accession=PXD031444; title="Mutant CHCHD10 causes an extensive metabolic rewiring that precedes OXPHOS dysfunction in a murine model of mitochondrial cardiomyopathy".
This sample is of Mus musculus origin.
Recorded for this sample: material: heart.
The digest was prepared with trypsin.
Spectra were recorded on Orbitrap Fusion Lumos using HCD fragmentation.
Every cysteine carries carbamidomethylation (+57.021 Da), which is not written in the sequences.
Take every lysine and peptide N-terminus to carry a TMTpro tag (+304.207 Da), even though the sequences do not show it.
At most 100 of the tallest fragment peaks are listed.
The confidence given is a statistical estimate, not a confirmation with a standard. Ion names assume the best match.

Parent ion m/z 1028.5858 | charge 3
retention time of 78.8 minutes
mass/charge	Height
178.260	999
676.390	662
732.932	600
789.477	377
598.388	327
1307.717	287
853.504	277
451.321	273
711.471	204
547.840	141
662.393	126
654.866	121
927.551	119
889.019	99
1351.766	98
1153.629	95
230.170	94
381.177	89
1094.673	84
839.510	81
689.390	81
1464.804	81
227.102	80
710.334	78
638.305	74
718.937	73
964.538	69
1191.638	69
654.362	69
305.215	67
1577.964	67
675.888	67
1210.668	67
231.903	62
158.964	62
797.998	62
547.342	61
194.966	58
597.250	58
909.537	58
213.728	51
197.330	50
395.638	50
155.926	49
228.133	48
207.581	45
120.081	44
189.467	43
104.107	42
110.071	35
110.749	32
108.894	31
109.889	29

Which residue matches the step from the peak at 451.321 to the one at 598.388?
gap=147.067; residue=phenylalanine (F); residue mass=147.068

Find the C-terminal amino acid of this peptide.
Lysine, K.

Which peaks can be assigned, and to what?
* 451.321 = y1
* 598.388 = y2
* 711.471 = y3
* 927.551 = y5
* 1210.668 = y8
* 1307.717 = y9
* 654.362 = y9(2+)
* 547.342 = b2
* 1094.673 = b4
* 547.840 = b4(2+)
* 1351.766 = b6
* 676.390 = b6(2+)
* 732.932 = b7(2+)
* 789.477 = b8(2+)
* 853.504 = b9(2+)
* 889.019 = b10(2+)
* 909.537 = y5-H2O
* 227.102 = internal-PE
* 381.177 = internal-PGPE
* 597.250 = internal-PGPESE
* 120.081 = immonium F
* 305.215 = cleaved tag

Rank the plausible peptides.
ELKDQELIQAPGPESELFK
Confidence: 0.99
Competing matches: none

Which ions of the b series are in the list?
b2, b4, b6, b7, b8, b9 and b10.

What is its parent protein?
Microtubule-associated protein (Map4, A0A0G2JFH2), residues 367 to 385.

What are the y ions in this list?
y1, y2, y3, y5, y8 and y9.

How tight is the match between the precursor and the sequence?
From the calculated m/z, 1028.5863, an error of -0.5 ppm follows.